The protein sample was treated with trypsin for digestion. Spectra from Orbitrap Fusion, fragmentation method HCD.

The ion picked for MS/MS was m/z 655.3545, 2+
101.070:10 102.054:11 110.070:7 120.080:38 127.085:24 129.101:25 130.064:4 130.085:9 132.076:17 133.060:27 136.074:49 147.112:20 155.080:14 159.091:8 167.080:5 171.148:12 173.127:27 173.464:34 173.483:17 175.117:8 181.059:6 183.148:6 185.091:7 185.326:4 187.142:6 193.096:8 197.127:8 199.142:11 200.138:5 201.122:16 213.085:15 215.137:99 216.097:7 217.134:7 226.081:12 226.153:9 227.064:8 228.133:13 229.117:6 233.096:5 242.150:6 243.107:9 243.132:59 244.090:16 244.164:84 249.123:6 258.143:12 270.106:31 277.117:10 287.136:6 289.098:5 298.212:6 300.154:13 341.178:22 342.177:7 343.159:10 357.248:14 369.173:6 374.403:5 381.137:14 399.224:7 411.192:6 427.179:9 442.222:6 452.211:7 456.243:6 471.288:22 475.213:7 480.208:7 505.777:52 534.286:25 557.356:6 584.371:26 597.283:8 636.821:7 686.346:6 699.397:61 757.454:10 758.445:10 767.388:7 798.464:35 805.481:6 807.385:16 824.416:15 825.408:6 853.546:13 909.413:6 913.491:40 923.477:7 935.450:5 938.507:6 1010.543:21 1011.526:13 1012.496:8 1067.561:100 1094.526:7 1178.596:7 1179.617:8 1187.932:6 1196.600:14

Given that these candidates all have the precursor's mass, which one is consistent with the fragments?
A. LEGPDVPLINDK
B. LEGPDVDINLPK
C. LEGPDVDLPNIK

Answer: B
Tally of matched b and y ions: 11 for A, 15 for B and 13 for C.

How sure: 99%
Assignments: 1067.561 [y10], 215.137 [a2], 244.164 [y2], 699.397 [y6], 243.132 [b2], 505.777 [y9^2+], 913.491 [y8], 798.464 [y7], 270.106 [int GPD], 584.371 [y5], 534.286 [y10^2+], 129.101 [y1-H2O], 127.085 [int GP-CO], 471.288 [y4], 1010.543 [y9], 147.112 [y1], 201.122 [int DI-CO], 213.085 [int PD], 155.080 [int GP], 1196.600 [y11], 357.248 [y3], 300.154 [b3], 228.133 [int IN], 102.054 [imm. E], 343.159 [int DIN], 226.153 [y2-H2O], 130.085 [y1-NH3], 427.179 [int PDVD], 1178.596 [y11-H2O], 185.091 [int PD-CO], 369.173 [int GPDV], 456.243 [int DINL], 229.117 [int DI], 200.138 [int IN-CO]